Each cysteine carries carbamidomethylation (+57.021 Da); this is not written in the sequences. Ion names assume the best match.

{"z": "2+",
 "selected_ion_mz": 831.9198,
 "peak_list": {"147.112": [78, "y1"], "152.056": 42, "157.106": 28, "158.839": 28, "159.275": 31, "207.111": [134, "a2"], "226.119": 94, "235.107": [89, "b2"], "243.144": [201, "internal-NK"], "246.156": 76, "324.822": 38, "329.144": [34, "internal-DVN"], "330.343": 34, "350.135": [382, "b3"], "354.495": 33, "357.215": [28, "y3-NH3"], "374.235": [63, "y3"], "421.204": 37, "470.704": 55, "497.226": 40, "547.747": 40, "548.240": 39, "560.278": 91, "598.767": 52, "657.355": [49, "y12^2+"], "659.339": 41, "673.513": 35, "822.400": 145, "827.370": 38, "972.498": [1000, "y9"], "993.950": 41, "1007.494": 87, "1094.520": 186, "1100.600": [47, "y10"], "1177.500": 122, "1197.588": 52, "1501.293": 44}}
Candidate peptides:
  SFDVNKPGSEVENLK - 90%
Chemical formula: C72H115N19O26
Calculated monoisotopic mass: 1661.8261 Da
Precursor error: -0.6 ppm
Intensity explained: 58%
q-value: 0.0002
Protein: protein-synthesizing GTPase (eif-2gamma, Q95XR0)
Protein positions: 260-274
Precursor neutral mass: 1661.825 Da

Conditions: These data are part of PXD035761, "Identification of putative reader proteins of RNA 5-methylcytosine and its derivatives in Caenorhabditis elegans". In terms of species, the sample is from Caenorhabditis elegans. Recorded for this sample: material: whole worm lysate, RNA bait pulldown; time: gravid adult; medium: NGM plates with E. coli HB101. Protein cleavage by trypsin. The mass spectrometer used for acquisition was Q Exactive. The peak lists were processed by MaxQuant, which moves fragments of known charge to their 1+ m/z.